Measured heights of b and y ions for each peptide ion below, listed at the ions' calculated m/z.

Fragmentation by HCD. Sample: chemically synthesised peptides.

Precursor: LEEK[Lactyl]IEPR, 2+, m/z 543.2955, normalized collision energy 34
175.119 <37> y1, 243.134 <36> b2
272.172 <90> y2, 343.192 <1> b5++
357.711 <3> y5++, 372.177 <4> b3
401.214 <28> y3, 422.232 <1> y6++
514.298 <51> y4, 572.293 <8> b4
685.377 <1> b5, 714.414 <36> y5
843.457 <100> y6, 972.500 <39> y7

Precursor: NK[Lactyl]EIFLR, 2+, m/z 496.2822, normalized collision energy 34
175.119 <55> y1, 288.203 <16> y2
315.166 <32> b2, 339.203 <2> y5++
435.271 <27> y3, 439.261 <4> y6++
444.209 <11> b3, 548.355 <57> y4
677.398 <100> y5, 877.514 <11> y6

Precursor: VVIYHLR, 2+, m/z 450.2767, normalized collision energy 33
175.119 <28> y1, 199.144 <30> b2
288.203 <9> y2, 294.666 <10> y4++
312.228 <2> b3, 351.208 <10> y5++
400.742 <4> y6++, 425.262 <28> y3
588.325 <68> y4, 701.409 <100> y5
800.478 <17> y6

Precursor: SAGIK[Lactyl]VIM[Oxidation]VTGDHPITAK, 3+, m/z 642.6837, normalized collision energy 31
147.113 <54> y1, 159.076 <88> b2
216.098 <100> b3, 218.150 <34> y2
265.171 <2> y5++, 319.198 <37> y3
329.182 <41> b4, 333.700 <5> y6++
371.229 <68> b7++, 432.282 <5> y4
470.248 <19> y9++, 519.783 <4> y10++
529.298 <26> b5, 529.334 <48> y5
593.300 <53> y11++, 649.842 <22> y12++
666.393 <42> y6, 699.376 <23> y13++
747.885 <6> b14++, 799.435 <62> y14++
804.427 <5> b15++, 838.442 <41> y8
855.977 <3> y15++, 884.487 <6> y16++
888.486 <2> b8, 939.489 <53> y9
1038.558 <41> y10, 1185.593 <11> y11
1298.677 <20> y12, 1397.746 <7> y13

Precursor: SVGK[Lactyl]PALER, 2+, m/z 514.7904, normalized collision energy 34
175.119 <21> y1, 187.108 <13> b2
244.129 <2> b3, 293.171 <6> y5++
304.162 <1> y2, 417.246 <1> y3
444.245 <2> b4, 488.283 <3> y4
541.298 <1> b5, 585.336 <100> y5
785.452 <3> y6, 842.473 <53> y7

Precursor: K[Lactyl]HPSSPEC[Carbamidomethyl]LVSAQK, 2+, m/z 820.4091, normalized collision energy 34
147.113 <6> y1, 338.182 <100> b2
346.208 <8> y3, 433.241 <9> y4
532.309 <6> y5

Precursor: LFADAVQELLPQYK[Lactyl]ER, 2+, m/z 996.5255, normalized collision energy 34
175.119 <8> y1, 261.160 <12> b2
304.162 <3> y2, 332.197 <3> b3
447.224 <5> b4, 504.278 <4> y3
518.261 <6> b5, 617.329 <3> b6
667.341 <3> y4, 745.388 <2> b7
795.400 <1> y5, 874.430 <5> b8
892.452 <100> y6, 987.515 <3> b9
1005.536 <31> y7, 1118.620 <22> y8
1247.663 <21> y9, 1375.722 <36> y10
1474.790 <13> y11, 1545.827 <4> y12
1660.854 <4> y13, 1731.891 <2> y14

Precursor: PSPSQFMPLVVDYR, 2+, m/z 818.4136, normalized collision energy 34
175.119 <22> y1, 185.092 <17> b2
338.182 <85> y2, 369.177 <2> b4
453.209 <5> y3, 497.235 <2> b5
552.278 <6> y4, 634.329 <2> y10++
644.304 <4> b6, 651.346 <4> y5
726.371 <1> y12++, 764.430 <3> y6
775.344 <5> b7, 861.483 <100> y7
992.523 <40> y8, 1139.592 <41> y9
1267.650 <10> y10, 1354.682 <17> y11
1451.735 <10> y12, 1538.767 <3> y13